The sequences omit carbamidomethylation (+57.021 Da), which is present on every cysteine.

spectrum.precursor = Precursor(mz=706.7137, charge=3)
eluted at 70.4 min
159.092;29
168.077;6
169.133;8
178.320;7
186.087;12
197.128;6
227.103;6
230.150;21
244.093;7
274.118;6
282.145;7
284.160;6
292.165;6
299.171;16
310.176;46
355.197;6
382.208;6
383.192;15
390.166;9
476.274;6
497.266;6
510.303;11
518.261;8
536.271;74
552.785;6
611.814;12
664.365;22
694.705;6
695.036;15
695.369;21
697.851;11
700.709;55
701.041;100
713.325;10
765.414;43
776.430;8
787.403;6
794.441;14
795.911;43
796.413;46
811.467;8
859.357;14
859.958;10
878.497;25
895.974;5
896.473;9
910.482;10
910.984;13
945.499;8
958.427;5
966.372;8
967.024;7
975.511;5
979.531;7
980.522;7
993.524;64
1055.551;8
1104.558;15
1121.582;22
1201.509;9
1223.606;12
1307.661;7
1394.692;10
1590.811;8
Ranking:
#1 QGLTKPVSWQDLTKPEYK 99%
Calculated mass: 2117.1157 Da
Precursor mass error: +1.7 ppm
Bond coverage: 13 of 17
Neutral mass: 2117.119 Da
Residues the ladder does not order: Q1-G2, P6-V7, P15-E16, Y17-K18
Ions assigned:
159.092;29 <imm(W)>
168.077;6 <b2-18>
169.133;8 <internal PV-28>
178.320;7 <?>
186.087;12 <b2>
197.128;6 <internal PV>
227.103;6 <internal PE>
230.150;21 <internal TK>
244.093;7 <internal QD>
274.118;6 <internal SW>
282.145;7 <b3-17>
284.160;6 <internal PVS>
292.165;6 <y2-18>
299.171;16 <b3>
310.176;46 <y2>
355.197;6 <internal KPE>
382.208;6 <b4-18>
383.192;15 <b4-17>
390.166;9 <internal PEY>
476.274;6 <?>
497.266;6 <y8^2>
510.303;11 <b5-18>
518.261;8 <y4-18>
536.271;74 <y4>
552.785;6 <y9-17^2>
611.814;12 <b11-18^2>
664.365;22 <y5>
694.705;6 <?>
695.036;15 <?>
695.369;21 <?>
697.851;11 <y11^2>
700.709;55 <precursor-18^3>
701.041;100 <precursor-17^3>
713.325;10 <internal PVSWQD>
765.414;43 <y6>
776.430;8 <?>
787.403;6 <y13-17^2>
794.441;14 <b8-17>
795.911;43 <y13^2>
796.413;46 <y13^2+i>
811.467;8 <b8>
859.357;14 <?>
859.958;10 <y14^2>
878.497;25 <y7>
895.974;5 <b16-18^2>
896.473;9 <b16-17^2>
910.482;10 <y15^2>
910.984;13 <y15^2+i>
945.499;8 <?>
958.427;5 <?>
966.372;8 <?>
967.024;7 <y16^2>
975.511;5 <y8-18>
979.531;7 <b9-18>
980.522;7 <b9-17>
993.524;64 <y8>
1055.551;8 <?>
1104.558;15 <y9-17>
1121.582;22 <y9>
1201.509;9 <?>
1223.606;12 <b11-17>
1307.661;7 <y10>
1394.692;10 <y11>
1590.811;8 <y13>

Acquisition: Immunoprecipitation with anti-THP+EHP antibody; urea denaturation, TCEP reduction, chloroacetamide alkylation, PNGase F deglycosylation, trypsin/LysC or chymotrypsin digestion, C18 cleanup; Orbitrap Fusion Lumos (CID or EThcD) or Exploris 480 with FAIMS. Experimental condition: organism: Homo sapiens; method: Orbitrap Fusion Lumos, trypsin digest, EThcD. Protein cleavage by trypsin. Fragmentation technique: HCD.